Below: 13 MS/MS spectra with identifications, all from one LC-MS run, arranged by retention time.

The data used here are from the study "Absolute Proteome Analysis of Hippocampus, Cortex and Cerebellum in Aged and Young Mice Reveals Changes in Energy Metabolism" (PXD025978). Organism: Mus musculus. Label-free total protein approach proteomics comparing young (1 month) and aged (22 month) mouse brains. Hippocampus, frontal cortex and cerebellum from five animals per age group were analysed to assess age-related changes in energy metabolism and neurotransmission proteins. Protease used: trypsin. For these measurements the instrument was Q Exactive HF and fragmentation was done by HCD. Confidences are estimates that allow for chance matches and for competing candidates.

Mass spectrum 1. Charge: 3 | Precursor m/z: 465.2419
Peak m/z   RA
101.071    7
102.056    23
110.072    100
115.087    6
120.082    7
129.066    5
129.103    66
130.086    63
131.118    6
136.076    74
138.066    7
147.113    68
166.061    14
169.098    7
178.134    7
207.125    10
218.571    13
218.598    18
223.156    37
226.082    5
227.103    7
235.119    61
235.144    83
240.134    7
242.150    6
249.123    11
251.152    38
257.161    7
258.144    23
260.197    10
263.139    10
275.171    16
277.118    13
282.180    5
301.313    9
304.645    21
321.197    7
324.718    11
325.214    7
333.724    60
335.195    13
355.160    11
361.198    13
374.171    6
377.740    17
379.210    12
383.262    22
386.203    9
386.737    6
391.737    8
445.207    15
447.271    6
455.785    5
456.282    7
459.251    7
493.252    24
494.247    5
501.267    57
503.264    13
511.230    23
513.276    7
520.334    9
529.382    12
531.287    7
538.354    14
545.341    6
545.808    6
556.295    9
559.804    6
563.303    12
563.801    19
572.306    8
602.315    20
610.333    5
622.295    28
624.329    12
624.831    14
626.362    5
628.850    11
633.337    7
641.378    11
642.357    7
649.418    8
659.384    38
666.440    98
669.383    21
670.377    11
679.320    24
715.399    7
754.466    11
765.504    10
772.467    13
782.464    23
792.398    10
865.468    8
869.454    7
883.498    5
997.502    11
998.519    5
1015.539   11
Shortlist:
#1 SYPYPALTPEQK [0.90]
Protein: Fructose-bisphosphate aldolase (Aldoart2, A6ZI47)
Ions assigned: {"Q immonium": 101.071, "E immonium": 102.056, "y(1)-H2O+": 129.103, "y(1)-NH3+": 130.086, "Y immonium": 136.076, "y(1)+": 147.113, "y(2)-H2O+": 257.161, "y(2)-NH3+": 258.144, "y(2)+": 275.171, "int PAL": 282.180, "int PEQ": 355.160, "y(3)-H2O+": 386.203, "y(4)+": 501.267, "y(10)-H2O++": 563.303, "y(10)++": 572.306, "y(5)+": 602.315, "y(6)+": 715.399, "b(7)+": 792.398}
Likely interfering peptide: HLQNEINRLEK, charge 3, m/z 465.26; its peaks: b(2)+ 251.152, b(3)+ 379.210, b(4)+ 493.252, y(4)+ 545.341, b(5)+ 622.295, y(5)+ 659.384, y(6)+ 772.467

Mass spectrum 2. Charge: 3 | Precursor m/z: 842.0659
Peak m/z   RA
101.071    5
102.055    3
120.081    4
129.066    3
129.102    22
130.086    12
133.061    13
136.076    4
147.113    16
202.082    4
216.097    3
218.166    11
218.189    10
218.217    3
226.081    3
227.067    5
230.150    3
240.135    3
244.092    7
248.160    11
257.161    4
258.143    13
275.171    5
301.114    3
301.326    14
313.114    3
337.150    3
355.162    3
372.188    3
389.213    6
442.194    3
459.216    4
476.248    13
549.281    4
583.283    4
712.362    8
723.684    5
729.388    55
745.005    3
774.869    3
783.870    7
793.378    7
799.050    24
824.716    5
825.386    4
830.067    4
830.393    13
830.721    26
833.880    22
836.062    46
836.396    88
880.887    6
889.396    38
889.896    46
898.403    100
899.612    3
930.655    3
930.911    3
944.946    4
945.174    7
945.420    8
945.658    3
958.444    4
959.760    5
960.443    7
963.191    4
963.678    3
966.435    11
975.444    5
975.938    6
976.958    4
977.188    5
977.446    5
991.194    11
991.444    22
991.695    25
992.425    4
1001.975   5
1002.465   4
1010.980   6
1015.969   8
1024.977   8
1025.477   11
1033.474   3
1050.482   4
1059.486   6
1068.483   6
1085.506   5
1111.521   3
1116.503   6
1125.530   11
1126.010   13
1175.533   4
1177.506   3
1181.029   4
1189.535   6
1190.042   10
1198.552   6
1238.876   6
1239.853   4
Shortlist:
#1 EPECIHVMRRWEGGDPGVSNQK [0.90]
Protein: Heat shock 70 kDa protein 12A (Hspa12a, Q8K0U4)
Ions assigned: {"Q immonium": 101.071, "a(1)+": 102.055, "y(1)-H2O+": 129.102, "y(1)-NH3+": 130.086, "y(1)+": 147.113, "int SN": 202.082, "int EGG-H2O": 226.081, "int EGG": 244.092, "y(2)-H2O+": 257.161, "y(2)-NH3+": 258.143, "y(2)+": 275.171, "y(3)-NH3+": 372.188, "y(3)+": 389.213, "y(4)-NH3+": 459.216, "y(4)+": 476.248, "int PGVSNQ": 583.283, "y(7)-NH3+": 712.362, "y(19)+++": 723.684, "y(7)+": 729.388, "b(12)-H2O++": 774.869, "b(12)++": 783.870, "y(21)+++": 799.050, "prec-H2O+++": 836.062, "prec-NH3+++": 836.396, "b(15)-H2O++": 889.396, "b(15)-NH3++": 889.896, "b(15)++": 898.403, "y(10)+": 958.444, "b(17)-H2O++": 966.435, "b(17)++": 975.444, "b(17)++ 13C": 975.938, "b(18)-H2O++": 1015.969, "b(18)++": 1024.977, "b(18)++ 13C": 1025.477, "b(19)-H2O++": 1059.486, "b(19)++": 1068.483, "b(20)-H2O++": 1116.503, "b(20)++": 1125.530, "b(21)-NH3++": 1181.029, "b(21)++": 1189.535, "b(21)++ 13C": 1190.042}

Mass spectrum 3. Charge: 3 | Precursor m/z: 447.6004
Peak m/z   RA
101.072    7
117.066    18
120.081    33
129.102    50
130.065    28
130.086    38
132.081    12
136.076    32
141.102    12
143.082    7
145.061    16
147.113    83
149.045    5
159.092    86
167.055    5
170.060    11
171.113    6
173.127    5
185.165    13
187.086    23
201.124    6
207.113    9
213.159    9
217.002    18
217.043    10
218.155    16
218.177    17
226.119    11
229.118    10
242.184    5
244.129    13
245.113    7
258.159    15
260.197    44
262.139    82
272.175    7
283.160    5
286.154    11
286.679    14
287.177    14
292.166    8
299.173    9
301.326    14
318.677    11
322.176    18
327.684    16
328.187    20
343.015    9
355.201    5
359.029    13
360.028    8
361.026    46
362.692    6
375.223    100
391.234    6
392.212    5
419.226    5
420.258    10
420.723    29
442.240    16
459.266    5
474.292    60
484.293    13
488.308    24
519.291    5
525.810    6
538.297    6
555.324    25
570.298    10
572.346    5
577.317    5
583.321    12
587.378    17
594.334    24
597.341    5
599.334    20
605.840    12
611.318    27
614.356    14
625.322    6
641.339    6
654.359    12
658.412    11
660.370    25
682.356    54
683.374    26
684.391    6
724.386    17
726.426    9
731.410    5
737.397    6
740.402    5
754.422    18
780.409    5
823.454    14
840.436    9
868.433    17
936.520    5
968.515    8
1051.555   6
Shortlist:
#1 LGRLDQAVLDLK [0.99]
Protein: Protein unc-45 homolog A (Unc45a, Q99KD5)
Ions assigned: {"Q immonium": 101.072, "y(1)-H2O+": 129.102, "y(1)-NH3+": 130.086, "y(1)+": 147.113, "b(2)+": 171.113, "y(2)-H2O+": 242.184, "y(2)+": 260.197, "int QAV": 299.173, "int VLD": 328.187, "y(3)+": 375.223, "int GRLD": 442.240, "y(4)+": 488.308, "b(5)-NH3+": 538.297, "b(5)+": 555.324, "y(5)+": 587.378, "y(11)-NH3++": 605.840, "y(11)++": 614.356, "y(6)+": 658.412, "a(7)+": 726.426, "b(7)-NH3+": 737.397, "b(7)+": 754.422}

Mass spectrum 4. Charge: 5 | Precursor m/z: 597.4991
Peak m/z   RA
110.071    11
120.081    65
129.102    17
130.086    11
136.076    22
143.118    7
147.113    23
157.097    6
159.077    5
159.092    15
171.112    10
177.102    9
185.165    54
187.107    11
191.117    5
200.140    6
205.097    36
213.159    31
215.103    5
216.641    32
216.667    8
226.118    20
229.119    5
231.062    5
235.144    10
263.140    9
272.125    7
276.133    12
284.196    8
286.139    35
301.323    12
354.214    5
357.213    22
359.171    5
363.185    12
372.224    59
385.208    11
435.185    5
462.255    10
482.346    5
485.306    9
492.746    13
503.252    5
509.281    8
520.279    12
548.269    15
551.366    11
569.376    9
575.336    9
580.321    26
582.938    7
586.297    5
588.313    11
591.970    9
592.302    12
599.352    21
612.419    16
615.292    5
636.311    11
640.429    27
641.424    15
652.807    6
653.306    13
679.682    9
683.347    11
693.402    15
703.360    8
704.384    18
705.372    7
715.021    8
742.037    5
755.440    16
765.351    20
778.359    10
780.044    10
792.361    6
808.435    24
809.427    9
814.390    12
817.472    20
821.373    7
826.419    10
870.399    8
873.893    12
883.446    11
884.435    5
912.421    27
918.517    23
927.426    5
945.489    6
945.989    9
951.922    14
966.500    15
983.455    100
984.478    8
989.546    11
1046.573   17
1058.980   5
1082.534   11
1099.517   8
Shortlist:
#1 LGDVYVNDAFGTAHRAHSSMVGVNLPQK [0.90]
Protein: Phosphoglycerate kinase 1 (Pgk1, P09411)
Ions assigned: {"H immonium": 110.071, "F immonium": 120.081, "y(1)-H2O+": 129.102, "y(1)-NH3+": 130.086, "Y immonium": 136.076, "a(2)+": 143.118, "y(1)+": 147.113, "b(2)+": 171.112, "int GDV": 272.125, "b(3)+": 286.139, "y(3)-H2O+": 354.214, "a(4)+": 357.213, "y(3)+": 372.224, "b(4)+": 385.208, "int GDVY": 435.185, "y(4)+": 485.306, "b(5)+": 548.269, "y(5)+": 599.352, "y(19)+++": 679.682, "y(20)+++": 703.360, "y(7)+": 755.440, "y(18)++": 945.489, "y(18)++ 13C": 945.989}
Likely interfering peptide: FGATLEIVTDK, charge 2, m/z 597.32; its peaks: b(2)+ 205.097, b(3)+ 276.133, y(3)+ 363.185, y(4)+ 462.255, y(5)+ 575.336, y(6)+ 704.384, y(8)+ 918.517, y(9)+ 989.546, y(10)+ 1046.573

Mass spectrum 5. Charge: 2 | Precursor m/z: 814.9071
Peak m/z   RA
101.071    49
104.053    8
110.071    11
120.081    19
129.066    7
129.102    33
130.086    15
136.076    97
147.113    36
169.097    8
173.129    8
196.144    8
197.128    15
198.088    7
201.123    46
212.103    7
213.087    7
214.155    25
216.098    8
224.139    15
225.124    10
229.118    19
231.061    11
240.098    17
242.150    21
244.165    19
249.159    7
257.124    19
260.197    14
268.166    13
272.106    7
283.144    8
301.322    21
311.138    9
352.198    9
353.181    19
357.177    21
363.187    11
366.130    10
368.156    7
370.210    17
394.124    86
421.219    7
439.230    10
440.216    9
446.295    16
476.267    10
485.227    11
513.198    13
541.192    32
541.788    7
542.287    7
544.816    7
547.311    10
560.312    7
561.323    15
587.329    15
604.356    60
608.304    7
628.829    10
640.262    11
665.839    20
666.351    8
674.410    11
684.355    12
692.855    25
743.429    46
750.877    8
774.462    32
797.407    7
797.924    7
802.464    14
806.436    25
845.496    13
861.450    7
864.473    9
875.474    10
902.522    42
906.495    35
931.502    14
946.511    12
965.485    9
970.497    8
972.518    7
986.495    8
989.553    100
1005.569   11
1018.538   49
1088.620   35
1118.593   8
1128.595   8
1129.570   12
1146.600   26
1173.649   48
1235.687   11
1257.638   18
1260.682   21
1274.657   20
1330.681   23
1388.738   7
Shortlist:
#1 DDYFVSGAGLPGRFK [0.99]
Protein: Receptor-type tyrosine-protein phosphatase gamma (Ptprg, Q05909)
Ions assigned: {"F immonium": 120.081, "y(1)-H2O+": 129.102, "y(1)-NH3+": 130.086, "Y immonium": 136.076, "y(1)+": 147.113, "int SGA-H2O": 198.088, "int SGA": 216.098, "b(2)+": 231.061, "int AGL": 242.150, "int GLP": 268.166, "a(3)+": 366.130, "b(3)+": 394.124, "a(4)+": 513.198, "b(4)+": 541.192, "y(11)++": 544.816, "y(5)-NH3+": 587.329, "y(5)+": 604.356, "b(5)+": 640.262, "y(7)+": 774.462, "y(8)+": 845.496, "y(9)+": 902.522, "y(10)-NH3+": 972.518, "y(10)+": 989.553, "y(11)+": 1088.620, "y(12)+": 1235.687}

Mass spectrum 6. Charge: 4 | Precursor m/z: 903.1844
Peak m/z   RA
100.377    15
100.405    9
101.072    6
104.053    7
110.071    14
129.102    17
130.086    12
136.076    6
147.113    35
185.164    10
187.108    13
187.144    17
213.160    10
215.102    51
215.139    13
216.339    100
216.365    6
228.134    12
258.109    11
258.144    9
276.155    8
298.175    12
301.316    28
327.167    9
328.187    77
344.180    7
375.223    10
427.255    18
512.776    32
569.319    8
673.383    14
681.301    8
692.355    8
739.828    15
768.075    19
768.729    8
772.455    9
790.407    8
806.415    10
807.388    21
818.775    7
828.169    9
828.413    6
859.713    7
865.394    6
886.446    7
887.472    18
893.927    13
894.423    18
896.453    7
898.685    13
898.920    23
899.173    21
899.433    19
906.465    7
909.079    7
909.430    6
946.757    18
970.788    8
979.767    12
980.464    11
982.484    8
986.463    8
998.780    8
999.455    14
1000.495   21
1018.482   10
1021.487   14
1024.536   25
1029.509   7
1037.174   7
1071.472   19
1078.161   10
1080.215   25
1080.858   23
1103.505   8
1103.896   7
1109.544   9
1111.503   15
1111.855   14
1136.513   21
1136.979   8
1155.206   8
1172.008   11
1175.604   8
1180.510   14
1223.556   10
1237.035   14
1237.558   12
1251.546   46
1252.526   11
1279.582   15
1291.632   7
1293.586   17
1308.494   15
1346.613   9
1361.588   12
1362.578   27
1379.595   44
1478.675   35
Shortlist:
#1 RAEETGMSSEDDGLPRSPPEMSLLHDVGPGTTIK [0.90]
Protein: Capping protein inhibiting regulator of actin like (Cracdl, E9Q3M9)
Ions assigned: {"M immonium": 104.053, "H immonium": 110.071, "y(1)-H2O+": 129.102, "y(1)-NH3+": 130.086, "y(1)+": 147.113, "y(7)-H2O++": 328.187, "y(10)++": 512.776, "y(11)++": 569.319, "y(7)+": 673.383, "y(22)+++": 768.075, "y(8)+": 772.455, "y(15)-H2O++": 790.407, "y(23)+++": 806.415, "y(9)+": 887.472, "y(17)++": 896.453, "prec-H2O++++": 898.685, "prec-NH3++++": 898.920, "prec-NH3++++ 13C": 899.173, "b(26)+++": 946.757, "b(27)+++": 979.767, "b(28)+++": 998.780, "y(10)+": 1024.536, "b(20)++": 1071.472, "b(21)++": 1136.979, "b(33)+++": 1155.206, "b(22)-NH3++": 1172.008, "b(22)++": 1180.510, "b(23)++": 1237.035, "b(24)++": 1293.586, "b(12)+": 1308.494}

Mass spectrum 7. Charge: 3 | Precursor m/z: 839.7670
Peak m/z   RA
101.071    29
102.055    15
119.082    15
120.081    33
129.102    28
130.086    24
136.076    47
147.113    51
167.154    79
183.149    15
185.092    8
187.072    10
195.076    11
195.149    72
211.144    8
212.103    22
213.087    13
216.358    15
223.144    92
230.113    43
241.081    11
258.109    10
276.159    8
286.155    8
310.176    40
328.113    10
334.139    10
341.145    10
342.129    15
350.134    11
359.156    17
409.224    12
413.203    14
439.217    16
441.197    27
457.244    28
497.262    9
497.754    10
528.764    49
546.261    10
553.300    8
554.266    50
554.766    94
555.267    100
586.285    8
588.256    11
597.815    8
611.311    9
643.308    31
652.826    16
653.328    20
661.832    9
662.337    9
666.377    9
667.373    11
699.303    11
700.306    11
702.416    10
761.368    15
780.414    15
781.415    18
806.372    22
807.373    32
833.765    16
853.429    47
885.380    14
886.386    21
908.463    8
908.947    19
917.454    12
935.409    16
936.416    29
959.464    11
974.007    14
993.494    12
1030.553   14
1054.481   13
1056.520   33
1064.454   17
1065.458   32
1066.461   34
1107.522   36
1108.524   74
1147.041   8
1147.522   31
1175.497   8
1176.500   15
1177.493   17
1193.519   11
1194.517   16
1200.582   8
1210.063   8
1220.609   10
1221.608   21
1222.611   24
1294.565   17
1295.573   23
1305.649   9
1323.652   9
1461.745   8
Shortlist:
#1 QTEVLLQPNPNARIEEFVYEK [0.99]
Protein: Endophilin-B1 (Sh3glb1, Q9JK48)
Ions assigned: {"a(1)+": 101.071, "E immonium": 102.055, "F immonium": 120.081, "y(1)-H2O+": 129.102, "y(1)-NH3+": 130.086, "Y immonium": 136.076, "y(1)+": 147.113, "b(2)-H2O+": 212.103, "b(2)-NH3+": 213.087, "b(2)+": 230.113, "y(2)+": 276.159, "b(3)-H2O+": 341.145, "b(3)-NH3+": 342.129, "b(3)+": 359.156, "y(3)+": 439.217, "b(4)-NH3+": 441.197, "y(8)++": 528.764, "b(5)-H2O+": 553.300, "y(9)-H2O++": 597.815, "b(6)-H2O+": 666.377, "b(6)-NH3+": 667.373, "prec-H2O+++": 833.765, "y(14)++": 853.429, "b(16)-NH3++": 908.463, "y(15)-NH3++": 908.947, "y(15)++": 917.454, "y(16)++": 974.007, "y(17)++": 1030.553, "y(8)+": 1056.520}

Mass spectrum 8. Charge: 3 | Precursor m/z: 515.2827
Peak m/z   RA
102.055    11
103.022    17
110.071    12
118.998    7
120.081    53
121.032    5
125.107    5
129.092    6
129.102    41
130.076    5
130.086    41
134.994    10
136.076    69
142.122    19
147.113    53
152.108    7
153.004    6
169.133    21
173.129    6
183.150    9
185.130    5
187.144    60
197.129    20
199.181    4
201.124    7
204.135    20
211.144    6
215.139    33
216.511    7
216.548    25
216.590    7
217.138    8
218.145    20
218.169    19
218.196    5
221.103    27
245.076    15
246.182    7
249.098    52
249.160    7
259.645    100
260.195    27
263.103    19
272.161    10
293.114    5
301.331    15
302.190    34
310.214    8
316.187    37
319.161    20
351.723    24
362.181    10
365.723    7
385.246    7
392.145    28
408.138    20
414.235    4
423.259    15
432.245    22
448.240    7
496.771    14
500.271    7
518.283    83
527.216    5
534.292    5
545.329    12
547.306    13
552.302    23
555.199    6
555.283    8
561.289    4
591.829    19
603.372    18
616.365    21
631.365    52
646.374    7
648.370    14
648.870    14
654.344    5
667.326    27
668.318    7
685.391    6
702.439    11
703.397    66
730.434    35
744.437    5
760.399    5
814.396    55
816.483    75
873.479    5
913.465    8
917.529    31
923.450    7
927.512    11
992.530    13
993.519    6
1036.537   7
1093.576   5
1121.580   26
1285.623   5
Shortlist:
#1 [-17.0265]-QHLRLVFDEYLK [0.99]
Ions assigned: {"E immonium": 102.055, "H immonium": 110.071, "F immonium": 120.081, "y(1)-H2O+": 129.102, "y(1)-NH3+": 130.086, "Y immonium": 136.076, "y(1)+": 147.113, "a(2)+": 221.103, "int DE": 245.076, "b(2)+": 249.098, "b(4)++": 259.645, "y(2)+": 260.195, "int FD": 263.103, "int EY": 293.114, "b(5)++": 316.187, "b(3)+": 362.181, "b(6)++": 365.723, "int FDE": 392.145, "int DEY": 408.138, "y(3)+": 423.259, "b(8)++": 496.771, "b(4)-H2O+": 500.271, "b(4)+": 518.283, "y(4)-H2O+": 534.292, "y(4)+": 552.302, "b(9)++": 561.289, "y(9)++": 591.829, "a(5)+": 603.372, "b(5)+": 631.365, "y(10)++": 648.370, "y(10)++ 13C": 648.870, "y(5)+": 667.326, "a(6)+": 702.439, "b(6)+": 730.434, "y(6)+": 814.396, "y(7)+": 913.465, "b(8)+": 992.530, "a(9)+": 1093.576, "b(9)+": 1121.580}
Likely interfering peptide: LTLSALLDGK, charge 2, m/z 515.81; its peaks: y(2)+ 204.135, b(2)+ 215.139, y(3)+ 319.161, y(4)+ 432.245, y(5)+ 545.329, y(6)+ 616.365, y(7)+ 703.397, y(8)+ 816.483, y(9)+ 917.529

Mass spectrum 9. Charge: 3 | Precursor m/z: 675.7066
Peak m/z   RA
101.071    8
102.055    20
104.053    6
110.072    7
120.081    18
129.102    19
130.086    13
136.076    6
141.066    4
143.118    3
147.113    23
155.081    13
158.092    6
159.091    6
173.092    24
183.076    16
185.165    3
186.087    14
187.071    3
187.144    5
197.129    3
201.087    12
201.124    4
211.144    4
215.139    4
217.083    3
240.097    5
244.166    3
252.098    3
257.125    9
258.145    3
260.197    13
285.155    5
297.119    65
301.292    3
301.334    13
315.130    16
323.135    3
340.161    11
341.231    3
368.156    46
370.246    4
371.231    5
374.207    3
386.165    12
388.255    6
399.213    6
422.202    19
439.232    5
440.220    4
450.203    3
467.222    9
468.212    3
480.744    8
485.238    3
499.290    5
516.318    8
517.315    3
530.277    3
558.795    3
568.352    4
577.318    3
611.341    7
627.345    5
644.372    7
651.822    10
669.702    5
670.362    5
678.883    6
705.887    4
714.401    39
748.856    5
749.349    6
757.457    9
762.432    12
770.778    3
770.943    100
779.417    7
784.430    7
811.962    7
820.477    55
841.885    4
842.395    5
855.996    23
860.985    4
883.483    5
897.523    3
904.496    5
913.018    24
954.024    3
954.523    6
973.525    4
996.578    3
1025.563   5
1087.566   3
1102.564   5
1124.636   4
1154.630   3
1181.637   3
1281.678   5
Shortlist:
#1 EANAVLARLNSELQQQLK [0.99]
Protein: RalBP1-associated Eps domain-containing protein 2 (Reps2, Q80XA6)
Ions assigned: {"Q immonium": 101.071, "a(1)+": 102.055, "y(1)-H2O+": 129.102, "y(1)-NH3+": 130.086, "y(1)+": 147.113, "int AN-CO": 158.092, "a(2)+": 173.092, "b(2)-H2O+": 183.076, "int AN": 186.087, "b(2)+": 201.087, "int SE": 217.083, "int QQ": 257.125, "y(2)+": 260.197, "int NAV": 285.155, "b(3)-H2O+": 297.119, "b(3)+": 315.130, "int LAR": 341.231, "b(4)-H2O+": 368.156, "y(3)-H2O+": 370.246, "y(3)-NH3+": 371.231, "b(4)+": 386.165, "y(3)+": 388.255, "b(5)-H2O+": 467.222, "b(5)-NH3+": 468.212, "b(5)+": 485.238, "y(4)-NH3+": 499.290, "y(4)+": 516.318, "y(5)-NH3+": 627.345, "y(5)+": 644.372, "prec-H2O+++": 669.702, "y(11)++": 678.883, "y(12)-NH3++": 705.887, "y(12)++": 714.401, "y(6)+": 757.457, "y(13)-NH3++": 762.432, "y(13)++": 770.943, "y(14)-NH3++": 811.962, "y(14)++": 820.477, "y(15)++": 855.996, "y(16)-NH3++": 904.496, "y(16)++": 913.018, "y(8)+": 973.525, "y(9)+": 1087.566}

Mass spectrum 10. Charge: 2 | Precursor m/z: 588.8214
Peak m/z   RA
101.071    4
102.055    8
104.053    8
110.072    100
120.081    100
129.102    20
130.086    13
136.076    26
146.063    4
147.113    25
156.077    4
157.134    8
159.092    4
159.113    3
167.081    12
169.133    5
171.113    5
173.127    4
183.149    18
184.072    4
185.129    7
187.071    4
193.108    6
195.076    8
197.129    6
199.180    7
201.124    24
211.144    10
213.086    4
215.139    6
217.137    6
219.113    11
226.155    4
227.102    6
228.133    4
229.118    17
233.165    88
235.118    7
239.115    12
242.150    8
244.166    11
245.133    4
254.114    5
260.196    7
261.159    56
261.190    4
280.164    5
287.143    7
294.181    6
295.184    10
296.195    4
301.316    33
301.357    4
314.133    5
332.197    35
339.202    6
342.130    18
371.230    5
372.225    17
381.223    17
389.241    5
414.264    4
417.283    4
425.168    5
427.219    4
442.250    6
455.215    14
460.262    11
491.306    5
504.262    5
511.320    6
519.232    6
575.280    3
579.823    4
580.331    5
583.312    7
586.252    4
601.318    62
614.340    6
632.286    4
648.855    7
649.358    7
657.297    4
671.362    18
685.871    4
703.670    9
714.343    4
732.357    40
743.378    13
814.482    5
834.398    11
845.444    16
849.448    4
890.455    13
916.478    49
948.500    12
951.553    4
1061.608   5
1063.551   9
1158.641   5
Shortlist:
#1 LFAIMPDELK [0.99]
Protein: Sorting nexin-13 (Snx13, Q6PHS6)
Ions assigned: {"E immonium": 102.055, "M immonium": 104.053, "F immonium": 120.081, "y(1)-H2O+": 129.102, "y(1)-NH3+": 130.086, "y(1)+": 147.113, "int AI-CO": 157.134, "int AI": 185.129, "int PD": 213.086, "int IM-CO": 217.137, "int FA": 219.113, "a(2)+": 233.165, "int IM": 245.133, "y(2)+": 260.196, "b(2)+": 261.159, "b(3)+": 332.197, "int PDE": 342.130, "y(3)-H2O+": 371.230, "y(3)+": 389.241, "int PDEL": 455.215, "y(4)+": 504.262, "y(5)-H2O+": 583.312, "y(5)+": 601.318, "y(6)-H2O+": 714.343, "y(6)+": 732.357, "y(7)+": 845.444, "y(8)+": 916.478, "y(9)+": 1063.551}

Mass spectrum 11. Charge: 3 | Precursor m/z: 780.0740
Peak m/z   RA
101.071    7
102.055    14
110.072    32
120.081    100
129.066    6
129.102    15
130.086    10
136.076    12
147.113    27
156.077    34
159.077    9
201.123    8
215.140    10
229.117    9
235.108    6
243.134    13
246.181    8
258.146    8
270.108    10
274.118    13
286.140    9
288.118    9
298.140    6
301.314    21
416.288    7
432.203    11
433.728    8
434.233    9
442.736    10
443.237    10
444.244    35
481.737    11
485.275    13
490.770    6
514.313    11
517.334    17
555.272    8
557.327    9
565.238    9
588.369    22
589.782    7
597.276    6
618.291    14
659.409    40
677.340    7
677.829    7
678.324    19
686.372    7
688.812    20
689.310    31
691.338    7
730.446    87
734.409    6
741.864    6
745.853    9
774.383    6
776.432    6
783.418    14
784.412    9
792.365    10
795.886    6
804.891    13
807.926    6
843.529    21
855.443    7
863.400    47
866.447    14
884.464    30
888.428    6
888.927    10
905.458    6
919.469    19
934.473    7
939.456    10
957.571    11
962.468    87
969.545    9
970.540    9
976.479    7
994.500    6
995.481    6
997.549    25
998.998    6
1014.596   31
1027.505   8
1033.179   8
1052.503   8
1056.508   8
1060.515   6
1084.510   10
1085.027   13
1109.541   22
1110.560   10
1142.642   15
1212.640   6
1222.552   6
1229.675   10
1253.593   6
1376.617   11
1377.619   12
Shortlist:
#1 ILSGNFFLLKENYENYFVK [0.90]
Protein: Glutamyl-tRNA(Gln) amidotransferase subunit A, mitochondrial (Qrsl1, Q9CZN8)
Ions assigned: {"E immonium": 102.055, "F immonium": 120.081, "y(1)-H2O+": 129.102, "y(1)-NH3+": 130.086, "Y immonium": 136.076, "y(1)+": 147.113, "y(2)+": 246.181, "y(7)++": 481.737, "b(5)+": 485.275, "y(7)+": 962.468, "y(17)++": 1056.508}

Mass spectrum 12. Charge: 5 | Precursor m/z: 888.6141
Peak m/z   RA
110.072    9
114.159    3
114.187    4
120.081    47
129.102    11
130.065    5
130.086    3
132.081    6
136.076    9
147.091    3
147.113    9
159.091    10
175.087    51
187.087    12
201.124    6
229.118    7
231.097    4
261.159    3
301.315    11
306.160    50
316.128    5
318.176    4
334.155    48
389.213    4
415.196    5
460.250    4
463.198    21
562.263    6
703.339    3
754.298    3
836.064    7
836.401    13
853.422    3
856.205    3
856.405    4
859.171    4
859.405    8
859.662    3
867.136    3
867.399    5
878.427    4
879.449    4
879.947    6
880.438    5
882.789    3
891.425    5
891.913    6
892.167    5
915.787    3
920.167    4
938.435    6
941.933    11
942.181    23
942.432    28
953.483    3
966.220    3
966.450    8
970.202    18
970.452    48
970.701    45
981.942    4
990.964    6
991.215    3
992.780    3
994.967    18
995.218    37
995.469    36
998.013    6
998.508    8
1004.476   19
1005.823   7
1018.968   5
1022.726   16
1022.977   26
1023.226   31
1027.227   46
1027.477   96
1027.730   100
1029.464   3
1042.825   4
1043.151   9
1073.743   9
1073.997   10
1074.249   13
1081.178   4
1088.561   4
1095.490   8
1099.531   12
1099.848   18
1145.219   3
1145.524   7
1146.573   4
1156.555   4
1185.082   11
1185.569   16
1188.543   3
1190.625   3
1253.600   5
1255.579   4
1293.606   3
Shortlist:
#1 FWEVISDEHGIDPTGSYHGDSDLQLERINVYYNEAAGNK [0.99]
Protein: Tubulin beta-2A chain (Tubb2a, Q7TMM9)
Ions assigned: {"H immonium": 110.072, "F immonium": 120.081, "y(1)-H2O+": 129.102, "y(1)-NH3+": 130.086, "Y immonium": 136.076, "y(1)+": 147.113, "W immonium": 159.091, "y(2)+": 261.159, "a(2)+": 306.160, "y(3)+": 318.176, "b(2)+": 334.155, "y(4)+": 389.213, "int WEV": 415.196, "y(5)+": 460.250, "b(3)+": 463.198, "b(4)+": 562.263, "y(7)+": 703.339, "y(22)+++": 836.064, "y(22)+++ 13C": 836.401, "b(7)-H2O+": 859.405, "y(25)+++": 938.435, "y(17)++": 998.013, "y(17)++ 13C": 998.508, "y(27)+++": 1004.476, "y(9)+": 1029.464, "y(28)+++": 1042.825, "y(28)+++ 13C": 1043.151, "y(30)+++": 1099.531, "y(31)+++": 1145.219, "y(20)++": 1156.555, "y(21)++": 1185.082, "y(22)++": 1253.600, "y(34)+++": 1255.579}

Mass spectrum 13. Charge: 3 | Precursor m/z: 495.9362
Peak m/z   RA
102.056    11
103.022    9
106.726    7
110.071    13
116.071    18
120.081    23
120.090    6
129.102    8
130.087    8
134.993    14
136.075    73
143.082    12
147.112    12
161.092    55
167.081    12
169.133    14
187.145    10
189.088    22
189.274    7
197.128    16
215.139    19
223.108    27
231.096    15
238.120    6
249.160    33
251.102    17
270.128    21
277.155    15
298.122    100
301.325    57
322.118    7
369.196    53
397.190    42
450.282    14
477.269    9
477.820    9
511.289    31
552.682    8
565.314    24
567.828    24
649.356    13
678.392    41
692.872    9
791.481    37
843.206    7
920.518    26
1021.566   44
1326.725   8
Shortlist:
#1 TSYLTELIDRFK [0.99]
Protein: Serine/threonine-protein kinase 26 (Stk26, Q99JT2)
Ions assigned: {"E immonium": 102.056, "F immonium": 120.081, "y(1)-H2O+": 129.102, "y(1)-NH3+": 130.087, "Y immonium": 136.075, "y(1)+": 147.112, "a(2)+": 161.092, "int LT-CO": 187.145, "b(2)+": 189.088, "int LT-H2O": 197.128, "int LT": 215.139, "int SY-CO": 223.108, "int TE": 231.096, "int SY": 251.102, "y(2)-NH3+": 277.155, "y(3)+": 450.282, "y(8)++": 511.289, "y(4)+": 565.314, "y(9)++": 567.828, "y(10)++": 649.356, "y(5)+": 678.392, "y(11)++": 692.872, "y(6)+": 791.481, "y(7)+": 920.518, "y(8)+": 1021.566}